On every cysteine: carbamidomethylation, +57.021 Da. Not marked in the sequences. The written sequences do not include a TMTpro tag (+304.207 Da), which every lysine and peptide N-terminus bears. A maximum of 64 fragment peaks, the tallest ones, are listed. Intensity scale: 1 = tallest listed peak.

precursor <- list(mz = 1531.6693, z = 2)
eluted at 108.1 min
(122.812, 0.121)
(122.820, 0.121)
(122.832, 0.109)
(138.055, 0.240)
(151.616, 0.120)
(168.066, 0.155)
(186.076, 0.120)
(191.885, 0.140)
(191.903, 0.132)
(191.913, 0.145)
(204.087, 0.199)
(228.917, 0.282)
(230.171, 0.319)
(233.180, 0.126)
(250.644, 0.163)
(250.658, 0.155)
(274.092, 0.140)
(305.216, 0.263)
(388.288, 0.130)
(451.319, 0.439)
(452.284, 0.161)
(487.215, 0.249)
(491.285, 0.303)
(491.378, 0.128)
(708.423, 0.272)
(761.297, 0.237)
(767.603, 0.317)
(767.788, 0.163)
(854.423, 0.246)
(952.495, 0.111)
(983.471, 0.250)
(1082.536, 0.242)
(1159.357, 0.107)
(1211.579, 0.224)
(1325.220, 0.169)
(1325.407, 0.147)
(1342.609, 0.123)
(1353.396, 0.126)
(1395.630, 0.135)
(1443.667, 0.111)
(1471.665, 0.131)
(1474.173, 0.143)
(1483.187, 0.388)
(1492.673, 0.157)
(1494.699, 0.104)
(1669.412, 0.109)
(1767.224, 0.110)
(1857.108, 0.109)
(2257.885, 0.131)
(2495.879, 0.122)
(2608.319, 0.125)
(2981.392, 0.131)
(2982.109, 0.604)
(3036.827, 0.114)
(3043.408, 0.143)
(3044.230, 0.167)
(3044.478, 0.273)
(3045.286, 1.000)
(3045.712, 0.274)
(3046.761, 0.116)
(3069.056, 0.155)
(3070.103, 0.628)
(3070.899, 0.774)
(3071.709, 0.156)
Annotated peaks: 305.216 = cleaved tag, 451.319 = y(1)+, 452.284 = b(1)+, 708.423 = y(3)+, 854.423 = b(5)+, 952.495 = y(5)+, 983.471 = b(6)+, 1082.536 = b(7)+, 1211.579 = b(8)+, 1342.609 = b(9)+, 1443.667 = a(10)+, 1471.665 = b(10)+
First choice: FGESEEVEMEVES(ph)DEEDQEK, probability 0.99
PTMs: phosphorylation on S13
Chemical formula: C112[13C]14H195N24[15N]4O55PS
Calculated mass: 3061.3132 Da
Precursor mass error: +3.5 ppm
Backbone bonds with an ion: 10 of 19
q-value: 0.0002
Organism: Mus musculus
Residues the ladder does not order: G2-E5, V11-E15, E16-D17, Q18-E19

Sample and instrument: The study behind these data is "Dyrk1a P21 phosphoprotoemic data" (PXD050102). The sample analysed here came from Mus musculus. Sample conditions: material: whole brain; time: postnatal day 21; extract: phosphopeptide immunoaffinity enrichment. Protease: trypsin. Fragmentation: HCD; instrument: Orbitrap Fusion.